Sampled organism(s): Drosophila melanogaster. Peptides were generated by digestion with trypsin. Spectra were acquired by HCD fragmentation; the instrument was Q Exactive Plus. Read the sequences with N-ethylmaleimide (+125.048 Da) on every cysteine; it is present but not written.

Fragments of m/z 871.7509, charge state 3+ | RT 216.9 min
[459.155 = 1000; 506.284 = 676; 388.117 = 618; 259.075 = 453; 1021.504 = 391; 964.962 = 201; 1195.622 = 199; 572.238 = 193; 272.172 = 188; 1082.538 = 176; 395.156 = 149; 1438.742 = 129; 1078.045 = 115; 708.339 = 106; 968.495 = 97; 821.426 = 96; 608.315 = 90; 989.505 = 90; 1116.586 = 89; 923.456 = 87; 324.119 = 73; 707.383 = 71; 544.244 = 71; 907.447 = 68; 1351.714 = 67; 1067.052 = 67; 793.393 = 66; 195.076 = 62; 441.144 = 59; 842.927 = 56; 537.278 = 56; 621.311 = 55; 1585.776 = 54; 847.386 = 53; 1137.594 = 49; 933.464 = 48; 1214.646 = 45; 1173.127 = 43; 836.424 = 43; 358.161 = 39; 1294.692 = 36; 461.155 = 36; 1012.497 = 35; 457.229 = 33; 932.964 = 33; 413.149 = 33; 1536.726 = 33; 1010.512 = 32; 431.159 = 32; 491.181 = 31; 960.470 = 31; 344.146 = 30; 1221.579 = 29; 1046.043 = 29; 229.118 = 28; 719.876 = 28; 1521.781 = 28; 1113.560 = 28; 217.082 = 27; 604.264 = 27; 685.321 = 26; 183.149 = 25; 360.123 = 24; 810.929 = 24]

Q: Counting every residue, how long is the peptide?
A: Its length is 23 residues.

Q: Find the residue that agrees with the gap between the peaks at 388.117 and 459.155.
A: With a residue mass of 71.037, alanine (A) matches the gap of 71.038.

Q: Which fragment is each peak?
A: 272.17 [y2 +PR] | 506.28 [y4 +PH] | 621.31 [y5 +D] | 708.34 [y6 +S] | 821.43 [y7 +L] | 968.50 [y8 +F] | 1082.54 [y9 +N] | 1195.62 [y10 +L] | 1294.69 [y11 +V] | 1351.71 [y12 +G] | 1438.74 [y13 +S] | 719.88 [y13++] | 1585.78 [y14 +M[+15.9949]] | 793.39 [y14++] | 842.93 [y15++ +V] | 907.45 [y16++ +E] | 964.96 [y17++ +D] | 1021.50 [y18++ +L] | 1078.05 [y19++ +I] | 1113.56 [y20++ +A] | 259.08 [b2 +[-17.0265]-QM[+15.9949]] | 388.12 [b3 +E] | 459.16 [b4 +A] | 572.24 [b5 +I] | 685.32 [b6 +L] | 1521.78 [y14-CH4SO] | 810.93 [y15-CH4SO++] | 932.96 [y17-CH4SO++] | 989.51 [y18-CH4SO++] | 1012.50 [y18-H2O++] | 1046.04 [y19-CH4SO++] | 195.08 [b2-CH4SO] | 324.12 [b3-CH4SO] | 395.16 [b4-CH4SO] | 441.14 [b4-H2O] | 360.12 [a3] | 431.16 [a4] | 544.24 [a5] | 229.12 [internal LD] | 344.15 [internal DEV] | 358.16 [internal LDE] | 457.23 [internal LDEV] | 491.18 [internal DEVM[+15.9949]] | 933.46 [y17-CH4SO++ isotope]

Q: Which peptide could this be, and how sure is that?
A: [-17.0265]-QM[+15.9949]EAILDEVM[+15.9949]SGVLNFLSDPHPR, 0.99

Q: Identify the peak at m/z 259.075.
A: The peak at m/z 259.075 is b2: the first 2 residues (QM), charge 1+.

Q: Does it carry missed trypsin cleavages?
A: Count: 0.

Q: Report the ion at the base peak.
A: What appears at m/z 459.155 is b4, namely the first 4 residues (QMEA), charge 1+.

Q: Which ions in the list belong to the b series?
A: b2, b3, b4, b5 and b6.